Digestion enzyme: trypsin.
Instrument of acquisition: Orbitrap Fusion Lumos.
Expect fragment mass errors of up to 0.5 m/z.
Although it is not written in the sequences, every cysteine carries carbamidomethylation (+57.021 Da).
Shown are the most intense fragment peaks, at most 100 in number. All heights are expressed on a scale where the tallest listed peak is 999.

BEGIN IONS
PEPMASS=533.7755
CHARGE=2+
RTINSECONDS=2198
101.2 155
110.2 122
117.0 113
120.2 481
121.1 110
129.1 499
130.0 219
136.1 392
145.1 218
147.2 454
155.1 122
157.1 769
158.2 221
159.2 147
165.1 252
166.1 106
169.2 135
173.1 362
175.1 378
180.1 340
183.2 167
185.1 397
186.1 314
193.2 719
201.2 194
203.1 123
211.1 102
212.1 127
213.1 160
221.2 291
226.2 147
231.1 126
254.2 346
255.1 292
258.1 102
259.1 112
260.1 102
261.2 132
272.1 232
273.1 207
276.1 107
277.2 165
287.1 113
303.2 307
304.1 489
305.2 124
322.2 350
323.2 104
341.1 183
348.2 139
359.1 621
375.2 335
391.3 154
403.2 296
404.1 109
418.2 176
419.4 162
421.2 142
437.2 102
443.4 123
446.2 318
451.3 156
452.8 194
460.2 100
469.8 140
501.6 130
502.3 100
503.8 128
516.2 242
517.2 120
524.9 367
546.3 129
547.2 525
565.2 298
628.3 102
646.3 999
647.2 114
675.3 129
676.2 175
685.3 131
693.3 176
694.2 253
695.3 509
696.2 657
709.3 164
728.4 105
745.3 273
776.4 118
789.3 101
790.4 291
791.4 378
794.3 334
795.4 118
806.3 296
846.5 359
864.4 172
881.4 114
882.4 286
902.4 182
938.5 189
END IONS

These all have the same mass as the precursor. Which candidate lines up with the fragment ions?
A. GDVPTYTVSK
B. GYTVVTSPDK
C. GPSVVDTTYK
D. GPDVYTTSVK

The peptide is GYTVVTSPDK (B).

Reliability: firm
Peaks accounted for:
y1	147.2
y3	359.1
y4	446.2
y5	547.2
y6	646.3
y7	745.3
y8	846.5
b2	221.2
b3	322.2
b4	421.2
y1-H2O	129.1
b2-H2O	203.1
b3-H2O	304.1
b4-H2O	403.2
b5-H2O	502.3
b9-H2O	902.4
a2	193.2
precursor-H2O++	524.9
Imm-Y	136.1
b4-H2O isotope	404.1
y6 isotope	647.2